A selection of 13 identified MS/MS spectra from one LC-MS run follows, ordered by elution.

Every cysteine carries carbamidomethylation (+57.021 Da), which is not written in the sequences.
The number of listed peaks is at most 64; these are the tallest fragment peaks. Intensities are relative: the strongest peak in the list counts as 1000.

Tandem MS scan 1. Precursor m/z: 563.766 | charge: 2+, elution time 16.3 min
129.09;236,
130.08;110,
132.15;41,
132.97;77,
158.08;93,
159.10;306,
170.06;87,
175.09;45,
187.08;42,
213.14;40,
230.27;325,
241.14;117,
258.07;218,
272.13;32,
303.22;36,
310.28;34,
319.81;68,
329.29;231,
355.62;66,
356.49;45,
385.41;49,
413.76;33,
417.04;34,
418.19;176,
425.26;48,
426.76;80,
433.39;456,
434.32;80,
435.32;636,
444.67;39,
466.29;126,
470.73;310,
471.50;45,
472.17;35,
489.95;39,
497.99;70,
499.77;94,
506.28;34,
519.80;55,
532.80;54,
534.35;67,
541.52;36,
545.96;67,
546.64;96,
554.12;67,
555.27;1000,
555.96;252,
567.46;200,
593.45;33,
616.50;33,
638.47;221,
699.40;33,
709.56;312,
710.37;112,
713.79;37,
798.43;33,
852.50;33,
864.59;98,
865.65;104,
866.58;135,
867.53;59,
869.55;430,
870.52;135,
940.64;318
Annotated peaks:
158.08,y1-NH3
175.09,y1
230.27,a2
258.07,b2
272.13,y2
319.81,y6^2
329.29,y3
418.19,b3
435.32,y8^2
466.29,y4
470.73,y9^2
567.46,y5
638.47,y6
709.56,y7
710.37,y7 iso1
798.43,b7
852.50,y8-NH3
869.55,y8
870.52,y8 iso1
940.64,y9
Match: WACAATHGPR
Probability: 0.99

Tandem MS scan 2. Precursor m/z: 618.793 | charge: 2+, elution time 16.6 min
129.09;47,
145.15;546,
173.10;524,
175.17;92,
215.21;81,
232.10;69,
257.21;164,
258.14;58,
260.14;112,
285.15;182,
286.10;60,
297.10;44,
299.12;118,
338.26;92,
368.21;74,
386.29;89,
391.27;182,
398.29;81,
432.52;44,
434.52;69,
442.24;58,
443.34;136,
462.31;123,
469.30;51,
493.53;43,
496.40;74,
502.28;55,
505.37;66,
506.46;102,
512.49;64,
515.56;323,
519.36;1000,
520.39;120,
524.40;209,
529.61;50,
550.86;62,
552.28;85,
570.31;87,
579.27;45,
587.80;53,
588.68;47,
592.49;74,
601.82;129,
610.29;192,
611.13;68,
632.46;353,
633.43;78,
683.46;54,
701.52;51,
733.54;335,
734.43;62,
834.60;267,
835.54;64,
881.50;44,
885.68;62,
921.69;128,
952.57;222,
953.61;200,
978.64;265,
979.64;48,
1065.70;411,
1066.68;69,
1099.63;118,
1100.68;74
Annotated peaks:
175.17,y1
257.21,a2
285.15,b2
338.26,y2 or b3-H2O
496.40,y4
952.57,y8
1099.63,y9
1100.68,y9 iso1
Match: HFAQQEASYR
Probability: 0.90

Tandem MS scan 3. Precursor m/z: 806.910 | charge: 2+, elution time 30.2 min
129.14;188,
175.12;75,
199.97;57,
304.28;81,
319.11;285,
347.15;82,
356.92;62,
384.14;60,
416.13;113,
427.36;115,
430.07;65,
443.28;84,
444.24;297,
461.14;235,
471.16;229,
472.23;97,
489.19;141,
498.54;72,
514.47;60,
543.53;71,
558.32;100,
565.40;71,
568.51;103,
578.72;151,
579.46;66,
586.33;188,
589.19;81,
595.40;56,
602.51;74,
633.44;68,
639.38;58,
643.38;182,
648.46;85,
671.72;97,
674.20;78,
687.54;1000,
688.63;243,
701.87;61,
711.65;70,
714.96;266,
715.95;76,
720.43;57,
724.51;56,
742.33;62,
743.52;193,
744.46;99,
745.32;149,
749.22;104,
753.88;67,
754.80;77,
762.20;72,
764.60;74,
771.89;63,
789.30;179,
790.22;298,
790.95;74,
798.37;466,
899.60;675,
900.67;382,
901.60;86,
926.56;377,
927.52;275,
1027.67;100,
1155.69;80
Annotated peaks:
175.12,y1
514.47,y9^2
558.32,a7
568.51,b7-H2O
578.72,y11^2
586.33,b7
671.72,y13^2
687.54,y6
688.63,y6 iso1
714.96,y14^2
798.37,prec-H2O^2
899.60,y8
900.67,y8 iso1
926.56,b10
927.52,b10 iso1
1027.67,y9
1155.69,y11
Match: ALSGEGAKPDPALCAR
Probability: 0.90

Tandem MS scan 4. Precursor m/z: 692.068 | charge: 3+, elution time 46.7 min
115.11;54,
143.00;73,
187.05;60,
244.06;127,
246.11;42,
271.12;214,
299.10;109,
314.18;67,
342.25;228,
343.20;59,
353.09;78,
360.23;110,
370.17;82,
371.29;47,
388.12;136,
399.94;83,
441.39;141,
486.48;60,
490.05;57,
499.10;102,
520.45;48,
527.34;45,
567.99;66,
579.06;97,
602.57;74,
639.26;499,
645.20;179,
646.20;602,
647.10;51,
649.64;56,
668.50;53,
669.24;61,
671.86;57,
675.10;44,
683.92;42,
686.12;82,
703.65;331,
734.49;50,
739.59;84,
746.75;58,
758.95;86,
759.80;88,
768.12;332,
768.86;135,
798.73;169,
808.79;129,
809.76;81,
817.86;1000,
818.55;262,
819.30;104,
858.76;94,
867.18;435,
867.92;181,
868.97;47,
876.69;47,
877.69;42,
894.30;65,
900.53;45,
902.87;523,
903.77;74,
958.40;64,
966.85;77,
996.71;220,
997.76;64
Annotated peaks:
115.11,a2
143.00,b2
271.12,b3
342.25,b4
441.39,b5
567.99,y10^2
646.20,y12^2
686.12,prec-H2O^3
703.65,y13^2
758.95,y14-H2O^2
768.12,y14^2
817.86,y15^2
867.18,y16^2
902.87,y17^2
966.85,y18^2
Match: AAQAVVEDGVARPILVGRPR
Probability: 0.90

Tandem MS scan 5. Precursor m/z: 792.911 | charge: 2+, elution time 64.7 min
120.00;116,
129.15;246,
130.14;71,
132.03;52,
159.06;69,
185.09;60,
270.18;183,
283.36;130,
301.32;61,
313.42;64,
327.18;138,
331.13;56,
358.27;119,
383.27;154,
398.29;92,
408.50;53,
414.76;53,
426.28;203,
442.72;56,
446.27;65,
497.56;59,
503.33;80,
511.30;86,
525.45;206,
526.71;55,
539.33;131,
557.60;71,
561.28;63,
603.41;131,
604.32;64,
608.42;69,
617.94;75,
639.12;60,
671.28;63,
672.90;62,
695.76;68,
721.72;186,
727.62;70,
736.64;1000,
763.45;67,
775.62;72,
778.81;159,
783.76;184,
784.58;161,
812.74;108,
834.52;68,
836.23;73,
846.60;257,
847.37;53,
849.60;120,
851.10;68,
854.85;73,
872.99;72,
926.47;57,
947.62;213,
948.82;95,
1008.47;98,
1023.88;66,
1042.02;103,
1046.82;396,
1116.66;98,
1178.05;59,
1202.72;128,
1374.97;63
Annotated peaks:
159.06,imm(W)
383.27,b4
414.76,y8-H2O^2
511.30,a6
539.33,b6
603.41,y6
604.32,y6 iso1
736.64,y15^2
783.76,prec-H2O^2
846.60,y8
947.62,y9
1046.82,y10
1202.72,y12
Match: IPGDGVVTGWGTVNGR
Probability: 0.90

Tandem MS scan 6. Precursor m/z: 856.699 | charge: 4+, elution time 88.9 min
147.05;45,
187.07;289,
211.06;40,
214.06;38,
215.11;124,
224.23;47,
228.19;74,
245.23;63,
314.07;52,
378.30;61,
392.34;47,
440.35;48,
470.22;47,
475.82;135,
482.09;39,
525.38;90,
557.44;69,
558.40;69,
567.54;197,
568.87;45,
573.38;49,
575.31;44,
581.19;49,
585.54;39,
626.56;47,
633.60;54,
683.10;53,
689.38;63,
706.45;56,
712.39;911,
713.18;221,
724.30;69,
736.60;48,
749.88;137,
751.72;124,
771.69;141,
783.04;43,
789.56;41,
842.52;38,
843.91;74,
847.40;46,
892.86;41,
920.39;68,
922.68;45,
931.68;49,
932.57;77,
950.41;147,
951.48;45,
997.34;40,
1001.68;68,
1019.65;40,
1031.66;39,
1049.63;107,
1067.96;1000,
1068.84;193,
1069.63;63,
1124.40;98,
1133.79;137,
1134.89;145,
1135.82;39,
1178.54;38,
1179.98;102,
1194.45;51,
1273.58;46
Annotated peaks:
147.05,y1
187.07,a2
215.11,b2
378.30,b3
475.82,b9^2
525.38,b10^2
557.44,y5-H2O
567.54,y11^2
575.31,y5
712.39,y21^3
749.88,y22^3
771.69,y7
789.56,y15^2
842.52,y8
932.57,b9-H2O
950.41,b9
951.48,b9 iso1
1049.63,b10
1067.96,y21^2
1124.40,y22^2
1133.79,y11
Match: TLYSGEVEAVQLPGSEGEMTVLPGHAPVLTTLK
Probability: 0.90

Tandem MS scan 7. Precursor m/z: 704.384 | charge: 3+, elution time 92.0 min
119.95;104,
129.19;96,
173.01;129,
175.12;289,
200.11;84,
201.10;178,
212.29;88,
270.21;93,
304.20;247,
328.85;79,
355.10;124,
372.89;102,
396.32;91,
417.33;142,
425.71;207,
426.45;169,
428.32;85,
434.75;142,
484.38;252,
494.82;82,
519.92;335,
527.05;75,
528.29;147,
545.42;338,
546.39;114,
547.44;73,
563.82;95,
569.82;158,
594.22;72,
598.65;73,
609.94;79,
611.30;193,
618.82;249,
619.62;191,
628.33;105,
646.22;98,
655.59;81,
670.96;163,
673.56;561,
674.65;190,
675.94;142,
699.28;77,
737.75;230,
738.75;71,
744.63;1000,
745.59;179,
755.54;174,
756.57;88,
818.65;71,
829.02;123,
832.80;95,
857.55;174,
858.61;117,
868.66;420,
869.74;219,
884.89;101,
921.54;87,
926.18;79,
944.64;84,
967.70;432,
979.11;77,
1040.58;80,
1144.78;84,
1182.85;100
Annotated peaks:
175.12,y1
304.20,y2
372.89,y6^2
417.33,y3
484.38,b9^2
519.92,b10^2
545.42,y4
546.39,y4 iso1
628.33,b12^2
673.56,y5
674.65,y5 iso1
744.63,y6
745.59,y6 iso1
755.54,b7
756.57,b7 iso1
857.55,y7
858.61,y7 iso1
868.66,b8
869.74,b8 iso1
944.64,y8
967.70,b9
1144.78,y10
Match: KPEIDATLVAESIAQQLER
Probability: 0.99

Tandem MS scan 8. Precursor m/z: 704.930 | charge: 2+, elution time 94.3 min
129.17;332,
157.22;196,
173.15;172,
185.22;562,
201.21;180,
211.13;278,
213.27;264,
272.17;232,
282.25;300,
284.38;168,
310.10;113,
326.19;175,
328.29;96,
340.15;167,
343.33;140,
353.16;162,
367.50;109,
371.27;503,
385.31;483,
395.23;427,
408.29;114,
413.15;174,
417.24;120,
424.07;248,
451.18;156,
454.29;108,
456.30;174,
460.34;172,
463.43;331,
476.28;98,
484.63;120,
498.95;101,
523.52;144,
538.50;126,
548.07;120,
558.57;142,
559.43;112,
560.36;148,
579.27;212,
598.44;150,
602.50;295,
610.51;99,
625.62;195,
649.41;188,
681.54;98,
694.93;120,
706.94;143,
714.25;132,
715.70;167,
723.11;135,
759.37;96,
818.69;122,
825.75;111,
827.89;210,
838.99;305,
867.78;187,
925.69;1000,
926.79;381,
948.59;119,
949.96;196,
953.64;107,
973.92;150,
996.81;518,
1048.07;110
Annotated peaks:
157.22,y1-H2O
185.22,a2
213.27,b2
282.25,b3-H2O
328.29,y3-NH3
385.31,a4
395.23,b4-H2O
463.43,y9^2
484.63,b5
498.95,y10^2
602.50,y6
715.70,y7
925.69,y9
926.79,y9 iso1
996.81,y10
Match: VISIAPLLGEAIGR
Probability: 0.90

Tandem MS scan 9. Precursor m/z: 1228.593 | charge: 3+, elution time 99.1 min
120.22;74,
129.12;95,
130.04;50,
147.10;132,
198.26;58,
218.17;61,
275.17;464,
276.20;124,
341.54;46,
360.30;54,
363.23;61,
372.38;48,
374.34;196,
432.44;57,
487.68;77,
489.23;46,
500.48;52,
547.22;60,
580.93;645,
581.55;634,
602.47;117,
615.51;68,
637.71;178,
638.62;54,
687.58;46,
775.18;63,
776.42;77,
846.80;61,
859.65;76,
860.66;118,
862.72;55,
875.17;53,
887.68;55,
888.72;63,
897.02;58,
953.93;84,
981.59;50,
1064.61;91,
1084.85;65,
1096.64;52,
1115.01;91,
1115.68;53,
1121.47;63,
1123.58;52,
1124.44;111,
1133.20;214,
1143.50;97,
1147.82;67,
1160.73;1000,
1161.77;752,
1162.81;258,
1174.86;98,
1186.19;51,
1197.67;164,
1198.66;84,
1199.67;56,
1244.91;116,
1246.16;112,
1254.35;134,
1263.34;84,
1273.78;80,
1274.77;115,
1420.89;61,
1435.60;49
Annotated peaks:
120.22,imm(F)
129.12,y1-H2O
147.10,y1
218.17,y2
275.17,y3
374.34,y4
580.93,y11^2
615.51,y6
637.71,y12^2
859.65,y8
981.59,b19^2
1123.58,b22-H2O^2
1143.50,y11-NH3
1160.73,y11
1161.77,y11 iso1
1273.78,y12
1420.89,y13
Match: IDGTEFEGGKGEDVDLELGSNTFIPGFEDQLVGAK
Probability: 0.90

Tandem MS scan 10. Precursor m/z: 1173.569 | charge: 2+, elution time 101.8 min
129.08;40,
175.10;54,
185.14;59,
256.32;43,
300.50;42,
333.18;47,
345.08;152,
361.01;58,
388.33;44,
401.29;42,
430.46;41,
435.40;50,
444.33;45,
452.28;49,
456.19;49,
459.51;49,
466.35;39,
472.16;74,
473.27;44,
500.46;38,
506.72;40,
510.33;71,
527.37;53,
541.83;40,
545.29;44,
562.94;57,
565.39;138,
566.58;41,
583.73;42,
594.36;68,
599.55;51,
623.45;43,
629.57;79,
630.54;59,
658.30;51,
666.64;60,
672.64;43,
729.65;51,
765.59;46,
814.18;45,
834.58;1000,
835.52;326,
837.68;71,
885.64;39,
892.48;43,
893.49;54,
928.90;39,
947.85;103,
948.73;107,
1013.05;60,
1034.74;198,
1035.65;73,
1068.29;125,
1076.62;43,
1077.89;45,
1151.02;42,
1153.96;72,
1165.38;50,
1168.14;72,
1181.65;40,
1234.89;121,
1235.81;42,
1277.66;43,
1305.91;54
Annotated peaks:
175.10,y1
185.14,b2
256.32,b3
345.08,y3
388.33,a4
545.29,b5-H2O
565.39,y5
566.58,y5 iso1
834.58,y8
835.52,y8 iso1
947.85,y9
1034.74,y10
1035.65,y10 iso1
1181.65,b11-H2O
1234.89,y12
1235.81,y12 iso1
1305.91,y13
Match: LAACFMESMASLSIPATGYGIR
Probability: 0.99

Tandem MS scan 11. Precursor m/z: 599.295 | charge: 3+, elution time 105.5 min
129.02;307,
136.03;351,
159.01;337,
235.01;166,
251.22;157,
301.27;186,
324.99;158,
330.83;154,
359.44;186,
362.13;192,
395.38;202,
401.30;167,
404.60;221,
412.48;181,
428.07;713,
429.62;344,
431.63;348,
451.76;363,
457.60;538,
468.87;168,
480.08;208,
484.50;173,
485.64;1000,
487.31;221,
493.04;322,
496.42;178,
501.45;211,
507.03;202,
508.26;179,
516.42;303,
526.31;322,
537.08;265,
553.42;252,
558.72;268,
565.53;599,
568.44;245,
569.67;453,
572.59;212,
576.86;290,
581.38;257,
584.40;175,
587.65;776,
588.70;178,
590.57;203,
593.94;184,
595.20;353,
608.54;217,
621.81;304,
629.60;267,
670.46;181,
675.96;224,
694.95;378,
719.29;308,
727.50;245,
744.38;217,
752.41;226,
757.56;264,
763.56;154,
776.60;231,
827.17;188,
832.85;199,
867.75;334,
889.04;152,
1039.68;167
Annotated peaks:
362.13,b3
487.31,y5
584.40,b10^2
629.60,y7
776.60,y8
832.85,y16^2
Match: MTEPDFDALFAAAAAVR
Probability: 0.90

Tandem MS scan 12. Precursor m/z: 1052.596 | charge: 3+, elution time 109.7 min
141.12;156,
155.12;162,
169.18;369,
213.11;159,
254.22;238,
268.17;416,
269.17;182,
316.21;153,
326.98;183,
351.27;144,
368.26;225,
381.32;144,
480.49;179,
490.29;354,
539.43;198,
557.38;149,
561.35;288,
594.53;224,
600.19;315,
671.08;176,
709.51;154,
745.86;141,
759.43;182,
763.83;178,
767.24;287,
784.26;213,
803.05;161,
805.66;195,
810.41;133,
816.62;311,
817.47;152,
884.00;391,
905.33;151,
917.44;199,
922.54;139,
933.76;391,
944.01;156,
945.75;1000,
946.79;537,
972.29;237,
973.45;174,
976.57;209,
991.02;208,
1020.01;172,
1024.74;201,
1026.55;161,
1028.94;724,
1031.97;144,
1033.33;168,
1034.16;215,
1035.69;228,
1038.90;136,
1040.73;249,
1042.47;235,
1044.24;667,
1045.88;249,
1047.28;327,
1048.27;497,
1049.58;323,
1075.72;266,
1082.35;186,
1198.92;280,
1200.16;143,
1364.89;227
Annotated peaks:
490.29,y4
557.38,b6
561.35,y5
600.19,y12^2
767.24,b17^2
810.41,b9
816.62,b18^2
922.54,b20^2
945.75,y9
946.79,y9 iso1
1031.97,y21^2
1075.72,b12-H2O
1198.92,y12
1364.89,b15
Match: GAGEEIGPVLGLASLPAVLVNPGVPVSTAPVFK
Probability: 0.90

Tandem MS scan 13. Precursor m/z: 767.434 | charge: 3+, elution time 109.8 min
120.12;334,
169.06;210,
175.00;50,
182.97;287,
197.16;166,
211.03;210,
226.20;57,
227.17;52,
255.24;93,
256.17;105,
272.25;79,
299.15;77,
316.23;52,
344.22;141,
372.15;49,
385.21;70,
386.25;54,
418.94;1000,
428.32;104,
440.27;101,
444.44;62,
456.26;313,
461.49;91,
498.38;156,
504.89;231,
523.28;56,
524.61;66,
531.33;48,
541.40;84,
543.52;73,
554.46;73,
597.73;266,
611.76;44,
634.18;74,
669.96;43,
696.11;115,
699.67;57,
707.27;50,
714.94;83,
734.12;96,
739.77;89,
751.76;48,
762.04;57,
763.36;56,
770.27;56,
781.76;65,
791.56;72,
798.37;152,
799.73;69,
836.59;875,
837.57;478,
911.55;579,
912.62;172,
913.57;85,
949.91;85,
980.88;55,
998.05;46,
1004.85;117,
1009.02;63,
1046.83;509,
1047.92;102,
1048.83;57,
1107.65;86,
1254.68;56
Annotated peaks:
120.12,imm(F)
255.24,y2-NH3
256.17,b3
272.25,y2
385.21,y3
418.94,y8^2
456.26,b9^2
498.38,y4
504.89,b10^2
531.33,b5
554.46,b11^2
597.73,y11^2
798.37,b8
836.59,y8
837.57,y8 iso1
911.55,b9
912.62,b9 iso1
1046.83,y10
1047.92,y10 iso1
1254.68,b12
Match: SPADCPAVIPVFPLPGALLLPR
Probability: 0.99

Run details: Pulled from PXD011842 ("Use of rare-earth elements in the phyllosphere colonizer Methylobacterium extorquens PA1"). Organism(s): Methylorubrum extorquens PA1. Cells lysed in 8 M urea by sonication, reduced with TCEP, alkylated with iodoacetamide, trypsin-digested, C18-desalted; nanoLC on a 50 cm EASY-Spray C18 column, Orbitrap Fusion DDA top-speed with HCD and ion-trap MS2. Experimental condition: strain: PA1; material: bacterial cells. The protease used was trypsin. The mass spectrometer used was Orbitrap Fusion, with HCD as the fragmentation method. MS2 resolution: low (0.5 m/z tolerance).